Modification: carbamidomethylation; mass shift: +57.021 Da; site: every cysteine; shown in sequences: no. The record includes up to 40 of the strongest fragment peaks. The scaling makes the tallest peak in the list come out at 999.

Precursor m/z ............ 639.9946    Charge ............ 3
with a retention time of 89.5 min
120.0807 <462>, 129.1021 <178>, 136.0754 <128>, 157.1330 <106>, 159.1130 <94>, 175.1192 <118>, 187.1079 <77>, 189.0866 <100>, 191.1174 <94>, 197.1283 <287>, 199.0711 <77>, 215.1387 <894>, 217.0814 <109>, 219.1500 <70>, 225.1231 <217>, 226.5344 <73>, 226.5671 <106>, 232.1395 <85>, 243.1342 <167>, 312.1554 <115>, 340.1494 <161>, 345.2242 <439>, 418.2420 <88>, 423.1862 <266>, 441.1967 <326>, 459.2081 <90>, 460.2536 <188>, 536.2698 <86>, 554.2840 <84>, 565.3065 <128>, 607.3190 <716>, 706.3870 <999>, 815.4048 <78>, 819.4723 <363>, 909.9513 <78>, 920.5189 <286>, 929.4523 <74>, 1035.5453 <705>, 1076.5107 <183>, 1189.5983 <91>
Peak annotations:
ion	m/z
y1 +R	175.1192
y4 +GVS	418.2420
y5 +F	565.3065
y7 +SY	815.4048
y8 +N	929.4523
y9 +F	1076.5107
y10 +I	1189.5983
y16++	909.9513
b2 +VS	187.1079
a2	159.1130
imm. F	120.0807
imm. Y	136.0754
Leading candidate: VSGELDKIFNSYFGVSR [firm, 99%]
Modifications: none
Elemental formula: C87H132N22O27
Theoretical neutral mass: 1916.9632 Da
Error: -0.7 ppm
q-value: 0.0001
Organism: Fervidobacterium pennivorans
Measured neutral mass: 1916.962 Da
Likely also present: EIDTLVFDLGR [z=2] - y2 232.1395, b2 243.1342, y3 345.2242, b4 459.2081, y4 460.2536, y5 607.3190, y6 706.3870, y7 819.4723, y8 920.5189, y9 1035.5453

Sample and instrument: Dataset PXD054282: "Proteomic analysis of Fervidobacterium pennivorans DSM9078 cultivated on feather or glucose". The biological source of the sample is Fervidobacterium pennivorans DSM 9078. Sample details: strain: DSM 9078; genome: CP003260. Peptides were generated by digestion with trypsin. The instrument used was Orbitrap Exploris 480.